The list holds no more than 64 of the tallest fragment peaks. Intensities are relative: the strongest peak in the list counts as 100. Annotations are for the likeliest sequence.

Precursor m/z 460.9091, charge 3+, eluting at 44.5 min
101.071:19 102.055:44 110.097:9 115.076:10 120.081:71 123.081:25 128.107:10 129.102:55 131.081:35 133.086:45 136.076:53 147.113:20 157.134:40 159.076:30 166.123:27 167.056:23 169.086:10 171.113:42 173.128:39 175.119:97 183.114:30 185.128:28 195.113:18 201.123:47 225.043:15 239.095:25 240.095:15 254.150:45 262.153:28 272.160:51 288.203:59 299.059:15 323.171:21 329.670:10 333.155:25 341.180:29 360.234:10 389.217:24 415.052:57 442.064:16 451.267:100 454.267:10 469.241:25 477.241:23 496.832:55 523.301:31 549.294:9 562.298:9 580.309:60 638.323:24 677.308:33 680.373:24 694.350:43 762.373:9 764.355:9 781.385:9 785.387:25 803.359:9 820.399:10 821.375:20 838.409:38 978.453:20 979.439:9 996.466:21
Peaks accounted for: 102.055 = immonium E; 131.081 = internal SA-CO; 136.076 = immonium Y; 157.134 = internal AL-CO; 159.076 = internal SA; 173.128 = a2; 175.119 = y1; 183.114 = b2-H2O; 185.128 = internal AL; 201.123 = b2; 254.150 = b3-H2O; 272.160 = b3; 288.203 = y2; 451.267 = y3; 454.267 = b5-H2O; 562.298 = y4-H2O; 580.309 = y4; 694.350 = y5; 764.355 = y6-NH3; 781.385 = y6; 820.399 = y7-H2O; 821.375 = y7-NH3; 838.409 = y7; 978.453 = y9-H2O; 979.439 = y9-NH3; 996.466 = y9
Candidate: LSALSAGSNEYLR
Assignment confidence: 99%
PTMs: none; Monoisotopic mass: 1379.7045 Da; Mass error: +0.7 ppm; Matched intensity: 50%; Source protein: Mitogen-activated protein kinase kinase kinase 5 (MAP3K5, Q99683); Precursor neutral mass: 1379.705 Da

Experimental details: In terms of species, the sample is from Homo sapiens. The sample: tag: TAP. Digestion: trypsin. Fragmentation technique: HCD.